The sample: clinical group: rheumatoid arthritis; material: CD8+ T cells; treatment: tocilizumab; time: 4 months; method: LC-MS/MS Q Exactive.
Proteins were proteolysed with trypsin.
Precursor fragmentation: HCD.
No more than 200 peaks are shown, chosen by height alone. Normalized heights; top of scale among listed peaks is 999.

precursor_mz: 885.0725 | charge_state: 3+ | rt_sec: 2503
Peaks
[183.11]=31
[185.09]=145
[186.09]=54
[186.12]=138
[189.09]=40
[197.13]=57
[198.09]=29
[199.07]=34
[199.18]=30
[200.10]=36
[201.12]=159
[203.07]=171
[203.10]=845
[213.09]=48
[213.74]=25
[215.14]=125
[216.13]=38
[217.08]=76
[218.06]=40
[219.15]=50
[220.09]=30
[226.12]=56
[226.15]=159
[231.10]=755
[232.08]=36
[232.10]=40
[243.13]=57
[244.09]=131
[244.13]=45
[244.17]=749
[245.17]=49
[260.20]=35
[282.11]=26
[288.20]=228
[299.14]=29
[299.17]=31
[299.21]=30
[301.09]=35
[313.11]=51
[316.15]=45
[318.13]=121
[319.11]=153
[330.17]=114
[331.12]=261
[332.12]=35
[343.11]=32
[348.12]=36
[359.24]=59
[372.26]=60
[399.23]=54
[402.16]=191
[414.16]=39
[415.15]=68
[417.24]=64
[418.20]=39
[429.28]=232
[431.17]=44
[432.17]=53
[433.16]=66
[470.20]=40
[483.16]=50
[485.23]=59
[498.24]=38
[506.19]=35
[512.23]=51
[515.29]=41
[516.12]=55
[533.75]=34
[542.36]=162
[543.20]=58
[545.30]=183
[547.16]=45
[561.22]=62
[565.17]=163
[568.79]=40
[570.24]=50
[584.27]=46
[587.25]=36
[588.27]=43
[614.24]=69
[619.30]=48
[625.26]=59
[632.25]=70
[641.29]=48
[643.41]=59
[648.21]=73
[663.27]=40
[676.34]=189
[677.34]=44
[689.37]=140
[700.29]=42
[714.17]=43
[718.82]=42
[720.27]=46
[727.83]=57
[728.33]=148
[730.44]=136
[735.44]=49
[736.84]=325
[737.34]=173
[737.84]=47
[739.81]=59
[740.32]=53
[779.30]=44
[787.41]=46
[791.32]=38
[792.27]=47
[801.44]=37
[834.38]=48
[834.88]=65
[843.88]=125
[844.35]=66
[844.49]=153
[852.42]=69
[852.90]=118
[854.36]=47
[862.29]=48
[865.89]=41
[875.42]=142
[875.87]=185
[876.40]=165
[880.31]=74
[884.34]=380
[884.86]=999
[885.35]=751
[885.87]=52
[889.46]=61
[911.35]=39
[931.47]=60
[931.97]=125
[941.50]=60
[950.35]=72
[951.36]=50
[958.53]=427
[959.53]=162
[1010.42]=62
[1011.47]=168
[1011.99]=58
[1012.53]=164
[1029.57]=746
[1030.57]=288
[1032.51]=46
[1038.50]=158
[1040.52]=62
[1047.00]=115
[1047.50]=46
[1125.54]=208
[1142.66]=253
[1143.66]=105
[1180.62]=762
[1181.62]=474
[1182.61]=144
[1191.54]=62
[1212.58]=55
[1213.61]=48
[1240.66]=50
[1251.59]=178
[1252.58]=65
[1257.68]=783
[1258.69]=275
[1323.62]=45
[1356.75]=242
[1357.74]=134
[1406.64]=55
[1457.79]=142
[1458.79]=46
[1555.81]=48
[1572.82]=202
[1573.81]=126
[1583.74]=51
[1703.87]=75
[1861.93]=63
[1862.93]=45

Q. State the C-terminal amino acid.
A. Lysine, K.

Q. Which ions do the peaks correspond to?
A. 244.17 -> y2; 372.26 -> y3; 429.28 -> y4; 542.36 -> y5; 643.41 -> y6; 730.44 -> y7; 844.49 -> y8; 958.53 -> y9; 1029.57 -> y10; 515.29 -> y10^2+; 1142.66 -> y11; 1257.68 -> y12; 1356.75 -> y13; 1457.79 -> y14; 1572.82 -> y15; 1703.87 -> y16; 1861.93 -> y18; 931.47 -> y18^2+; 1011.47 -> y19^2+; 1047.00 -> y20^2+; 231.10 -> b2; 318.13 -> b3; 433.16 -> b4; 561.22 -> b5; 632.25 -> b6; 792.27 -> b7; 950.35 -> b9; 226.15 -> y2-H2O; 941.50 -> y9-NH3; 1012.53 -> y10-NH3; 1240.66 -> y12-NH3; 1555.81 -> y15-NH3; 1038.50 -> y20-NH3^2+; 213.09 -> b2-H2O; 415.15 -> b4-H2O; 543.20 -> b5-H2O; 614.24 -> b6-H2O; 203.10 -> a2; 183.11 -> internal TV-H2O; 186.09 -> internal AN; 186.12 -> internal GK; 189.09 -> internal ST; 197.13 -> internal TL-H2O; 199.07 -> internal ES-H2O; 200.10 -> internal QA; 201.12 -> internal TV; 203.07 -> internal SD; 215.14 -> internal TL; 217.08 -> internal ES; 218.06 -> internal C[Carbamidomethyl]G; 232.08 -> internal AC[Carbamidomethyl]; 244.09 -> internal DQ; 299.17 -> internal IAN; 299.21 -> internal LGK; 301.09 -> internal C[Carbamidomethyl]GT-H2O; 313.11 -> internal SDQ-H2O; 316.15 -> internal DTV; 319.11 -> internal C[Carbamidomethyl]GT; 331.12 -> internal SDQ; 348.12 -> internal TMD; 402.16 -> internal SDQA; 232.10 -> b2 M+1; 245.17 -> y2 M+1; 931.97 -> y18^2+ M+1; 951.36 -> b9 M+1; 1030.57 -> y10 M+1; 1047.50 -> y20^2+ M+1; 1143.66 -> y11 M+1; 1258.69 -> y12 M+1; 1357.74 -> y13 M+1; 1458.79 -> y14 M+1; 1573.81 -> y15 M+1; 1862.93 -> y18 M+1

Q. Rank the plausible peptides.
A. TESDQAC[Carbamidomethyl]GTMDTVDIANNSTLGKPK
Conf.: 99%
Runners-up: none found

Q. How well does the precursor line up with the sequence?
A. From the calculated m/z, 885.0742, an error of -1.9 ppm follows.

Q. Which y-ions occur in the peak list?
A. y2, y3, y4, y5, y6, y7, y8, y9, y10, y11, y12, y13, y14, y15, y16, y18, y19 and y20.